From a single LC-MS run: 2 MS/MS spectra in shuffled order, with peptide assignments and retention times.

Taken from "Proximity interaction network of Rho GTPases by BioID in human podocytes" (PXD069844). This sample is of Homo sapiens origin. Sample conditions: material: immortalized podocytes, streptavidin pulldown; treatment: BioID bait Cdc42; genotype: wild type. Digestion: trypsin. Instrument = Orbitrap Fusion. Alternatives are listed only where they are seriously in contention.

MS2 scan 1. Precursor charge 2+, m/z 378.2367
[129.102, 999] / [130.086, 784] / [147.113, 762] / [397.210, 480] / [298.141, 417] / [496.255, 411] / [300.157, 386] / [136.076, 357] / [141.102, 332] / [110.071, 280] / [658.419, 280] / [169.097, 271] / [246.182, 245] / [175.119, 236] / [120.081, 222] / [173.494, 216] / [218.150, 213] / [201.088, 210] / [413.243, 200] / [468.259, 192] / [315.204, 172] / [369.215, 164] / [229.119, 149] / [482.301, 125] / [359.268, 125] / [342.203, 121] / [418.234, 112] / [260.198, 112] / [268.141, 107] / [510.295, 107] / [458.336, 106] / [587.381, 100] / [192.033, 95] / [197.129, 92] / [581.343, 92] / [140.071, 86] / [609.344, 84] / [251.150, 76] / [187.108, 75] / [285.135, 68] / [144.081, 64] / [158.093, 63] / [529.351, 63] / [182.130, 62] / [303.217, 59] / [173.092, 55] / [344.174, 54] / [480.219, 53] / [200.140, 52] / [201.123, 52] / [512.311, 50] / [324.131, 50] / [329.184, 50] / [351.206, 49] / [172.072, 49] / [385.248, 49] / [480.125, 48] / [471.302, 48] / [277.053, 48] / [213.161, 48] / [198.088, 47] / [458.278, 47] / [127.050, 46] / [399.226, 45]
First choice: PAEVLVK
Confidence: 0.99
Peak labels:
[129.102, 999] y1-H2O / [130.086, 784] y1-NH3 / [147.113, 762] y1 / [397.210, 480] b4 / [298.141, 417] b3 / [496.255, 411] ? / [300.157, 386] internal AEV / [136.076, 357] ? / [141.102, 332] a2 / [110.071, 280] ? / [658.419, 280] y6 / [169.097, 271] b2 / [246.182, 245] y2 / [175.119, 236] ? / [120.081, 222] ? / [173.494, 216] ? / [218.150, 213] ? / [201.088, 210] ? / [413.243, 200] internal AEVL / [468.259, 192] ? / [315.204, 172] ? / [369.215, 164] a4 / [229.119, 149] ? / [482.301, 125] a5 / [359.268, 125] y3 / [342.203, 121] internal EVL / [418.234, 112] ? / [260.198, 112] ? / [268.141, 107] ? / [510.295, 107] b5 / [458.336, 106] y4 / [587.381, 100] y5 / [192.033, 95] ? / [197.129, 92] ? / [581.343, 92] ? / [140.071, 86] ? / [609.344, 84] ? / [251.150, 76] ? / [187.108, 75] ? / [285.135, 68] ? / [144.081, 64] ? / [158.093, 63] ? / [529.351, 63] ? / [182.130, 62] ? / [303.217, 59] ? / [173.092, 55] ? / [344.174, 54] ? / [480.219, 53] ? / [200.140, 52] ? / [201.123, 52] ? / [512.311, 50] ? / [324.131, 50] ? / [329.184, 50] ? / [351.206, 49] ? / [172.072, 49] ? / [385.248, 49] ? / [480.125, 48] ? / [471.302, 48] ? / [277.053, 48] ? / [213.161, 48] ? / [198.088, 47] ? / [458.278, 47] ? / [127.050, 46] ? / [399.226, 45] ?
Eluted at 43.8 min

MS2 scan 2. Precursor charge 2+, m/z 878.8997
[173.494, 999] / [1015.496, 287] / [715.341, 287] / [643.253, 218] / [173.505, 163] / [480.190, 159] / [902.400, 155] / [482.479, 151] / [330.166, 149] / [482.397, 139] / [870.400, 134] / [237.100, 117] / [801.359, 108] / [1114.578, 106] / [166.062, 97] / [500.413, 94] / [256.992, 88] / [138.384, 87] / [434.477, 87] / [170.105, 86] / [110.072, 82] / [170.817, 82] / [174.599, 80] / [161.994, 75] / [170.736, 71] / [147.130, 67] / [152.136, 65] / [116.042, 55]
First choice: [Formyl]-HAQDYVLTYNYEGR
Confidence: 0.90
Peak labels:
[173.494, 999] ? / [1015.496, 287] y8 / [715.341, 287] ? / [643.253, 218] b5 / [173.505, 163] ? / [480.190, 159] b4 / [902.400, 155] y7 / [482.479, 151] ? / [330.166, 149] ? / [482.397, 139] ? / [870.400, 134] parent-NH3^2+ / [237.100, 117] b2 / [801.359, 108] y6 / [1114.578, 106] y9 / [166.062, 97] b1 / [500.413, 94] ? / [256.992, 88] ? / [138.384, 87] ? / [434.477, 87] ? / [170.105, 86] ? / [110.072, 82] imm H / [170.817, 82] ? / [174.599, 80] ? / [161.994, 75] ? / [170.736, 71] ? / [147.130, 67] ? / [152.136, 65] ? / [116.042, 55] ?
Eluted at 95.2 min